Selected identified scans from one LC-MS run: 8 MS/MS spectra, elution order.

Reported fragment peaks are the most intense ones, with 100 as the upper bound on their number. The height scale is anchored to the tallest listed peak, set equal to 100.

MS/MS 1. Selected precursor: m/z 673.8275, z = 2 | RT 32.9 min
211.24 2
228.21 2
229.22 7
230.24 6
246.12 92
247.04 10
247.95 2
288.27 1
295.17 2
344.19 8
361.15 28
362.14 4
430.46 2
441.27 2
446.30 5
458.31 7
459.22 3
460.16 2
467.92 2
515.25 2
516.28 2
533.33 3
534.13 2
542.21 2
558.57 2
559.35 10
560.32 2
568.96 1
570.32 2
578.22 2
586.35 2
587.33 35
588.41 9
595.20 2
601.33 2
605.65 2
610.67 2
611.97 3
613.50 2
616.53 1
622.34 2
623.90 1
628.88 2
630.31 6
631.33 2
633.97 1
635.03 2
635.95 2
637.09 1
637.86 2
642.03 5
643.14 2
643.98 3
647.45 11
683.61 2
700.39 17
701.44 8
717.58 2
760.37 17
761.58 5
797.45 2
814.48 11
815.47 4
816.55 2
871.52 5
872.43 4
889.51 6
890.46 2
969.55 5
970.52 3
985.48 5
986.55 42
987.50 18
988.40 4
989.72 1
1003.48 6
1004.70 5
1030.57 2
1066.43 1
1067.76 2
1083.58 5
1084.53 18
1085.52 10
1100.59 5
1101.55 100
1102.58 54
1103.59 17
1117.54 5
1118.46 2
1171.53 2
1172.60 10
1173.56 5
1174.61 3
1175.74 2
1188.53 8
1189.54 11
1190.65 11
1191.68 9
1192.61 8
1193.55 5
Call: [+229.1629]-NNEINGDDAR
Certainty: high
PTMs: a TMT 6/10/11-plex tag on the N-terminus; Calculated mass: 1345.6425 Da; Cleavages seen: 9 of 9
Explained peaks: [(246.12, "y2"), (361.15, "y3"), (533.33, "y5"), (647.45, "y6"), (760.37, "y7"), (889.51, "y8"), (1003.48, "y9"), (458.31, "b2"), (587.33, "b3"), (700.39, "b4"), (814.48, "b5"), (871.52, "b6"), (986.55, "b7"), (1101.55, "b8"), (1172.60, "b9"), (229.22, "y2-NH3"), (516.28, "y5-NH3"), (630.31, "y6-NH3"), (985.48, "y9-H2O"), (570.32, "b3-NH3"), (969.55, "b7-NH3"), (1083.58, "b8-H2O"), (1084.53, "b8-NH3"), (559.35, "a3"), (344.19, "b1 or y3-NH3"), (362.14, "y3 isotope"), (588.41, "b3 isotope"), (631.33, "y6-NH3 isotope"), (701.44, "b4 isotope"), (815.47, "b5 isotope"), (890.46, "y8 isotope"), (970.52, "b7-NH3 isotope"), (987.50, "b7 isotope"), (1085.52, "b8-NH3 isotope"), (1102.58, "b8 isotope"), (1173.56, "b9 isotope")]

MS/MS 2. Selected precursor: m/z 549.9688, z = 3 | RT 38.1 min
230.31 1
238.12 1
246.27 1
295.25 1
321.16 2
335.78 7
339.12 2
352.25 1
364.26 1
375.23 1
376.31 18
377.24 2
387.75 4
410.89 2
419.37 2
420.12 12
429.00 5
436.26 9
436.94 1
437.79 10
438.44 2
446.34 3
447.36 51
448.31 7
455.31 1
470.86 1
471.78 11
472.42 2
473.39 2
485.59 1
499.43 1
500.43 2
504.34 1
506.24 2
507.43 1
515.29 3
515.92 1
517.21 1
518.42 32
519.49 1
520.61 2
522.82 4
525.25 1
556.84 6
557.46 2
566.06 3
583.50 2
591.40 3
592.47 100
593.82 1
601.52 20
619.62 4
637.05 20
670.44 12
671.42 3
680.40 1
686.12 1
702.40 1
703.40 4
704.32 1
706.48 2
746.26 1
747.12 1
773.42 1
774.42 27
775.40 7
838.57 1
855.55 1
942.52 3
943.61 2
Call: [+229.1629]-TDDAAAPASTAAK[+229.1629]
Certainty: high
PTMs: a TMT 6/10/11-plex tag on the N-terminus and a TMT 6/10/11-plex tag on K13; Calculated mass: 1646.8881 Da; Cleavages seen: 9 of 12
Explained peaks: [(376.31, "y1"), (447.36, "y2"), (518.42, "y3"), (437.79, "y7^2"), (473.39, "y8^2"), (446.34, "b2"), (703.40, "b5"), (774.42, "b6"), (387.75, "b6^2"), (436.26, "b7^2"), (942.52, "b8"), (471.78, "b8^2"), (515.29, "b9^2"), (566.06, "b10^2"), (637.05, "b12^2"), (429.00, "y7-H2O^2"), (556.84, "b10-H2O^2"), (592.47, "b11-H2O^2"), (601.52, "b11^2 or y4-H2O"), (377.24, "y1 isotope"), (448.31, "y2 isotope"), (519.49, "y3 isotope"), (704.32, "b5 isotope"), (775.40, "b6 isotope"), (943.61, "b8 isotope")]

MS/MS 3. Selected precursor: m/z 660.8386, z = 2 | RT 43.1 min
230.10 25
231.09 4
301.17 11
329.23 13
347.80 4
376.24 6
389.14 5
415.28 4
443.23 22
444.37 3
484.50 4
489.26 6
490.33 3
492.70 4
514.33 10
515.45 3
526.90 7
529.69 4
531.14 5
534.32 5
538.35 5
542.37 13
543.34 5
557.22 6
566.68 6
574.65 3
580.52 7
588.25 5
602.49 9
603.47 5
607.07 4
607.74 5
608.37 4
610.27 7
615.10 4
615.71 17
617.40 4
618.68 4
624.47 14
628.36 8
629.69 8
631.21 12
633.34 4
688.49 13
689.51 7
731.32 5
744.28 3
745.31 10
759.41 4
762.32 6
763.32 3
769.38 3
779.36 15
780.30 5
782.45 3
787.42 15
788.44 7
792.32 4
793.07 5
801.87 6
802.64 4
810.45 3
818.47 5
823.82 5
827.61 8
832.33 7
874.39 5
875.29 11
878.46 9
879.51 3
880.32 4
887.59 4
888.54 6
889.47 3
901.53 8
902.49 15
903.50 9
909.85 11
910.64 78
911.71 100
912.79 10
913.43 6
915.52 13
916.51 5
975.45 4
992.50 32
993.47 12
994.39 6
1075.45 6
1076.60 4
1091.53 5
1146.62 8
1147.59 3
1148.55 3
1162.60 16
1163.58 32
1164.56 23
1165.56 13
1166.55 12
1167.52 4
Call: [+229.1629]-VNVNMQC[+57.0215]AR
Certainty: high
PTMs: a TMT 6/10/11-plex tag on the N-terminus and carbamidomethylation on C7; Calculated mass: 1319.6641 Da; Cleavages seen: 7 of 8
Explained peaks: [(534.32, "y4"), (779.36, "y6"), (878.46, "y7"), (992.50, "y8"), (329.23, "b1"), (443.23, "b2"), (542.37, "b3"), (787.42, "b5"), (915.52, "b6"), (1075.45, "b7"), (1146.62, "b8"), (389.14, "y3-NH3"), (762.32, "y6-NH3"), (975.45, "y8-NH3"), (769.38, "b5-H2O"), (301.17, "a1"), (415.28, "a2"), (514.33, "a3"), (759.41, "a5"), (444.37, "b2 isotope"), (543.34, "b3 isotope"), (763.32, "y6-NH3 isotope"), (780.30, "y6 isotope"), (788.44, "b5 isotope"), (879.51, "y7 isotope"), (916.51, "b6 isotope"), (993.47, "y8 isotope"), (1076.60, "b7 isotope"), (1147.59, "b8 isotope")]

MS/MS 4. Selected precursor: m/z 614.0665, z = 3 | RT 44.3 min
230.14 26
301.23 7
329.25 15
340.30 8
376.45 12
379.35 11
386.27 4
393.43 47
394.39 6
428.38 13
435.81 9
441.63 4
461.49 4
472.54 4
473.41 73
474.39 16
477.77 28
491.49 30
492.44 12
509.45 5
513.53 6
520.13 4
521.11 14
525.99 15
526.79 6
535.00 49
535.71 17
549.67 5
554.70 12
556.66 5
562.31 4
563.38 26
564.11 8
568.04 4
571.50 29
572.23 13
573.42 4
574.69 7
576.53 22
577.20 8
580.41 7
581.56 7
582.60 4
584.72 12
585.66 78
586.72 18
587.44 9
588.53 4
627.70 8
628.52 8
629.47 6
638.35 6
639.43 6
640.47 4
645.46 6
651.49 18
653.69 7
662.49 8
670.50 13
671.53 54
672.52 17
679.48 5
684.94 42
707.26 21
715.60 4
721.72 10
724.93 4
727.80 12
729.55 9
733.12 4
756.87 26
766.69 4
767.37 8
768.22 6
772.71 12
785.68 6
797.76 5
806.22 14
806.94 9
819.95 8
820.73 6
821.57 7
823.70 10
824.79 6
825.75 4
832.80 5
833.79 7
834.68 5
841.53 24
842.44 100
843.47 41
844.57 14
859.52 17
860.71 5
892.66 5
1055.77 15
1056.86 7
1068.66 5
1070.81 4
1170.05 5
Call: [+229.1629]-VVK[+229.1629]PVSTPTPK[+229.1629]
Certainty: high
PTMs: a TMT 6/10/11-plex tag on the N-terminus, a TMT 6/10/11-plex tag on K3 and a TMT 6/10/11-plex tag on K11; Calculated mass: 1839.1802 Da; Cleavages seen: 8 of 10
Explained peaks: [(376.45, "y1"), (473.41, "y2"), (671.53, "y4"), (772.71, "y5"), (859.52, "y6"), (1055.77, "y8"), (707.26, "y9^2"), (756.87, "y10^2"), (329.25, "b1"), (428.38, "b2"), (785.68, "b3"), (393.43, "b3^2"), (491.49, "b5^2"), (1068.66, "b6"), (535.00, "b6^2"), (585.66, "b7^2"), (733.12, "b10^2"), (525.99, "b6-H2O^2"), (576.53, "b7-H2O^2"), (301.23, "a1"), (474.39, "y2 isotope"), (672.52, "y4 isotope"), (860.71, "y6 isotope"), (1056.86, "y8 isotope")]

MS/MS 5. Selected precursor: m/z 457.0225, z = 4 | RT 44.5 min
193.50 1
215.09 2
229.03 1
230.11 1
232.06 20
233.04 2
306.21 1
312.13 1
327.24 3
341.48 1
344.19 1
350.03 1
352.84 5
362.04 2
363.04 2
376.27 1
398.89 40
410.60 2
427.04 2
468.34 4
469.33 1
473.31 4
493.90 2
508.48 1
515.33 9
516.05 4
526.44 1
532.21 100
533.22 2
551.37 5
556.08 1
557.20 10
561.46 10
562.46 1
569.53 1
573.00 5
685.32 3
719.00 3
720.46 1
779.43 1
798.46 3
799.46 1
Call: [+229.1629]-RVPVDLPDK[+229.1629]DGR
Certainty: high
PTMs: a TMT 6/10/11-plex tag on the N-terminus and a TMT 6/10/11-plex tag on K9; Calculated mass: 1824.0623 Da; Cleavages seen: 5 of 11
Explained peaks: [(232.06, "y2"), (352.84, "y4^2"), (515.33, "y7^2"), (573.00, "y8^2"), (398.89, "b5^2"), (561.46, "b8^2"), (493.90, "b9^3"), (532.21, "b10^3"), (468.34, "b2-NH3"), (469.33, "b2-NH3 isotope")]

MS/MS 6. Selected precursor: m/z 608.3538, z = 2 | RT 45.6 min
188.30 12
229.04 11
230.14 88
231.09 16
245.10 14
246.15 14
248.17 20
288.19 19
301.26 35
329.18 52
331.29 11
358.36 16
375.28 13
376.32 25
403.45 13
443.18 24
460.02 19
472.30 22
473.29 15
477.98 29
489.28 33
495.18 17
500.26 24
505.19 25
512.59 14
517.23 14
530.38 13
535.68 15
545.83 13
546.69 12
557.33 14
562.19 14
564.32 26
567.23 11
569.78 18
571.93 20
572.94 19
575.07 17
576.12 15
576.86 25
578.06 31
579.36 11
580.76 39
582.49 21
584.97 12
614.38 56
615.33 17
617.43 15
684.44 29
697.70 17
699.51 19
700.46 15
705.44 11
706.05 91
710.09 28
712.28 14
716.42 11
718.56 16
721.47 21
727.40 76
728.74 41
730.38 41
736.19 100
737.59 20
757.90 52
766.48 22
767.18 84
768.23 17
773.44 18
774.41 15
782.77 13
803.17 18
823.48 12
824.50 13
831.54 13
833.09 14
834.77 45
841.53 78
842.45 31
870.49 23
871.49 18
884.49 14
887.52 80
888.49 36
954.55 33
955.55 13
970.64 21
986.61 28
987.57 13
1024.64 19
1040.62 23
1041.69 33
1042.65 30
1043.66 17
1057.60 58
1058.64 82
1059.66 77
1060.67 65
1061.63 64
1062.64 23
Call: [+229.1629]-VNGNLNLSR
Certainty: high
PTMs: a TMT 6/10/11-plex tag on the N-terminus; Calculated mass: 1214.6934 Da; Cleavages seen: 8 of 8
Explained peaks: [(375.28, "y3"), (489.28, "y4"), (716.42, "y6"), (773.44, "y7"), (887.52, "y8"), (329.18, "b1"), (443.18, "b2"), (500.26, "b3"), (614.38, "b4"), (727.40, "b5"), (841.53, "b6"), (954.55, "b7"), (1041.69, "b8"), (870.49, "y8-NH3"), (823.48, "b6-H2O"), (824.50, "b6-NH3"), (301.26, "a1"), (245.10, "y2-NH3 or y4^2"), (472.30, "a3 or y4-NH3"), (615.33, "b4 isotope"), (842.45, "b6 isotope"), (888.49, "y8 isotope"), (955.55, "b7 isotope")]

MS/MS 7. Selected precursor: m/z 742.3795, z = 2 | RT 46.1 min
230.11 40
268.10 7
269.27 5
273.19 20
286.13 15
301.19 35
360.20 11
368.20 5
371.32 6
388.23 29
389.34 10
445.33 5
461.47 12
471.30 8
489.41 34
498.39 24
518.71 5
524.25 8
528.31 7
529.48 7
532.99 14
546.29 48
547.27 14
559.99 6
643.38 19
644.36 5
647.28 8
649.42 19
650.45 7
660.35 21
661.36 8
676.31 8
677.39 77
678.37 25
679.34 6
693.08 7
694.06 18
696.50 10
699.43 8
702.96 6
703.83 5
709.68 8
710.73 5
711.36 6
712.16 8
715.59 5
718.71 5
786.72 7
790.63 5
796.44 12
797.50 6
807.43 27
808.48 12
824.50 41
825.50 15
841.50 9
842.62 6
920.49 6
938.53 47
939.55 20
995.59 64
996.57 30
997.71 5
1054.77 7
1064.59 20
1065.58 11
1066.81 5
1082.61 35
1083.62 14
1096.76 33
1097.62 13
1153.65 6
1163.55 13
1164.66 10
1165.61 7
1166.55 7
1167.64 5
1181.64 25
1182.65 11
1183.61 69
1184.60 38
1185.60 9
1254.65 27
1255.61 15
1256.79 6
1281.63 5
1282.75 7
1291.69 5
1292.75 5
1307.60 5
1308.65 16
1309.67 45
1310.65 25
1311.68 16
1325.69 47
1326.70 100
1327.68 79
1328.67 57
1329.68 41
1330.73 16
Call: [+229.1629]-ASTGMFNGSVQR
Certainty: high
PTMs: a TMT 6/10/11-plex tag on the N-terminus; Calculated mass: 1482.7452 Da; Cleavages seen: 9 of 11
Explained peaks: [(660.35, "y6"), (807.43, "y7"), (938.53, "y8"), (498.39, "y9^2"), (1096.76, "y10"), (1183.61, "y11"), (301.19, "b1"), (388.23, "b2"), (677.39, "b5"), (824.50, "b6"), (1082.61, "b9"), (1181.64, "b10"), (1309.67, "b11"), (286.13, "y2-NH3"), (643.38, "y6-NH3"), (371.32, "b2-NH3"), (1064.59, "b9-H2O"), (1163.55, "b10-H2O"), (1291.69, "b11-H2O"), (1292.75, "b11-NH3"), (273.19, "a1"), (360.20, "a2"), (649.42, "a5"), (796.44, "a6"), (1153.65, "a10"), (489.41, "y4 or b3"), (546.29, "y5 or b4"), (995.59, "y9 or b8"), (389.34, "b2 isotope"), (644.36, "y6-NH3 isotope"), (661.36, "y6 isotope"), (678.37, "b5 isotope"), (808.48, "y7 isotope"), (825.50, "b6 isotope"), (939.55, "y8 isotope"), (1083.62, "b9 isotope"), (1097.62, "y10 isotope"), (1182.65, "b10 isotope"), (1184.60, "y11 isotope"), (1310.65, "b11 isotope")]

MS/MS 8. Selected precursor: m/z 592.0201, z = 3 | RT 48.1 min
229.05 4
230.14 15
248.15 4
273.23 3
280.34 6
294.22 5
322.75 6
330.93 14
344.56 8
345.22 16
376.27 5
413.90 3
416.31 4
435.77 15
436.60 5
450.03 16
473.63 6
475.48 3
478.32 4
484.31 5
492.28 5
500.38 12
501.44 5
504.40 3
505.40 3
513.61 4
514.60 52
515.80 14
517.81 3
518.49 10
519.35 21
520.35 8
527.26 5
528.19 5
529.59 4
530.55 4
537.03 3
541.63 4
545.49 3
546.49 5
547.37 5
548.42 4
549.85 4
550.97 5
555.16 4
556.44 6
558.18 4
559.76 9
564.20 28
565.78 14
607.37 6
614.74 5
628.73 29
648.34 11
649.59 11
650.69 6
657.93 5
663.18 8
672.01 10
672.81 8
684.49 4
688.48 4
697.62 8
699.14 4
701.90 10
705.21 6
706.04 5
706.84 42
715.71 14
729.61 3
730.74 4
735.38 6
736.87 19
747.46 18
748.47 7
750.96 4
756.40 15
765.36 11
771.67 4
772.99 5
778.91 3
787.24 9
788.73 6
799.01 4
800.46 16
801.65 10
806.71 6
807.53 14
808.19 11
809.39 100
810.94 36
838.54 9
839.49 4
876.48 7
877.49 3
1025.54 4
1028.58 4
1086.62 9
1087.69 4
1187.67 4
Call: [+229.1629]-K[+229.1629]TPLEVESSVAR
Certainty: high
PTMs: a TMT 6/10/11-plex tag on the N-terminus and a TMT 6/10/11-plex tag on K1; Calculated mass: 1773.0402 Da; Cleavages seen: 10 of 11
Explained peaks: [(345.22, "y3"), (519.35, "y5"), (648.34, "y6"), (747.46, "y7"), (876.48, "y8"), (1086.62, "y10"), (1187.67, "y11"), (688.48, "b2"), (450.03, "b4^2"), (514.60, "b5^2"), (564.20, "b6^2"), (628.73, "b7^2"), (672.01, "b8^2"), (715.71, "b9^2"), (765.36, "b10^2"), (800.46, "b11^2"), (706.84, "b9-H2O^2 or b9-NH3^2"), (520.35, "y5 isotope"), (748.47, "y7 isotope"), (877.49, "y8 isotope"), (1087.69, "y10 isotope")]

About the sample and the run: The sample is from Pelagomonas calceolata. The study examines how the marine pelagophyte Pelagomonas calceolata acclimates to combined iron and light limitation. Cultures grown at high or low light and iron replete, deplete, or iron-resupplied were sampled at day and night for TMT-labelled proteomics, pooled into five TMT 10-plex sets with internal reference channels and fractionated by high-pH chromatography. Conditions of this sample: strain: CCMP1756; material: cells; medium: Aquil synthetic seawater; mixed conditions: iron replete, deplete and resupply at high and low light, day and night, plus pooled reference; fraction: 10. Digestion was done with trypsin. The mass spectrometer used was LTQ Orbitrap Velos, with CID as the fragmentation method. MS2 resolution: low (0.5 m/z tolerance).